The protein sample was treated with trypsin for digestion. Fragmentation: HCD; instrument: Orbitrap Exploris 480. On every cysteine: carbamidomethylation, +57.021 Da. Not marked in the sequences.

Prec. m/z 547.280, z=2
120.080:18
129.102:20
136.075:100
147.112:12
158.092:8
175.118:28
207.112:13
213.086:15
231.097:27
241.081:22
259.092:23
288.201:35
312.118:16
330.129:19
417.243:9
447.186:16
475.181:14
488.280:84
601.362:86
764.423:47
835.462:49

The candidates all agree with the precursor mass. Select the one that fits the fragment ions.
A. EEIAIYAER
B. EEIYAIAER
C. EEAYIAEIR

Candidate C: EEAYIAEIR. The number of matched b and y ions is 3 for A, 4 for B and 9 for C.

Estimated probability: 99%
What each peak is: {"Imm-Y": 136.075, "y5": 601.362, "y4": 488.280, "y7": 835.462, "y6": 764.423, "y2": 288.201, "y1": 175.118, "a2": 231.097, "b2": 259.092, "b2-H2O": 241.081, "b3": 330.129, "b3-H2O": 312.118, "b4-H2O": 475.181, "y3": 417.243, "y1-NH3": 158.092}